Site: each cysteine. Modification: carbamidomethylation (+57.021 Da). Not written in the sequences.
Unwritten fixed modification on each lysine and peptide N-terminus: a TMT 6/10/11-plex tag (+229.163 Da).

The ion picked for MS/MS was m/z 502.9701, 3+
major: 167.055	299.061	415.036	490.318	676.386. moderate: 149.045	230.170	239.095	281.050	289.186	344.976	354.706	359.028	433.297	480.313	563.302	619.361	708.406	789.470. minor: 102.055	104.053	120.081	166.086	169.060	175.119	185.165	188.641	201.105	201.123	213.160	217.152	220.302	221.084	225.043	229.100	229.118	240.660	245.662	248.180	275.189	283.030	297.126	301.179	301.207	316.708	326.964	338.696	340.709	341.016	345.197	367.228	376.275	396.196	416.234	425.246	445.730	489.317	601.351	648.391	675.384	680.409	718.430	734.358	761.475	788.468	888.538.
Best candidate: ADFLLVEGGK
Confidence in the match: 99%
Modified residues: only the fixed ones; Share of listed intensity explained: 34%; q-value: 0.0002; Protein: Molybdopterin-guanine dinucleotide biosynthesis protein MobB (DQK91_14545, A0A6P1ZEX9); Location: 86-95; Taxon: Oceanidesulfovibrio marinus
Peaks accounted for: 102.055 (E immonium), 120.081 (F immonium), 188.641 (y1++), 217.152 (y2++), 230.170 (intact tag), 245.662 (y3++), 301.179 (y4-H2O++), 301.207 (b1), 376.275 (y1), 416.234 (b2), 433.297 (y2), 490.318 (y3), 563.302 (b3), 601.351 (y4-H2O), 619.361 (y4), 648.391 (a4), 676.386 (b4), 718.430 (y5), 761.475 (a5), 789.470 (b5), 888.538 (b6)

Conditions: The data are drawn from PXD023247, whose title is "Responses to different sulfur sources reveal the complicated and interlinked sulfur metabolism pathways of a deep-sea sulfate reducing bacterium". Biological source: Oceanidesulfovibrio marinus. Recorded for this sample: run type: fraction series; strain: CS1; material: cells. Enzymatic digestion was performed using trypsin. Tandem mass spectra were obtained on Q Exactive Plus by means of HCD fragmentation.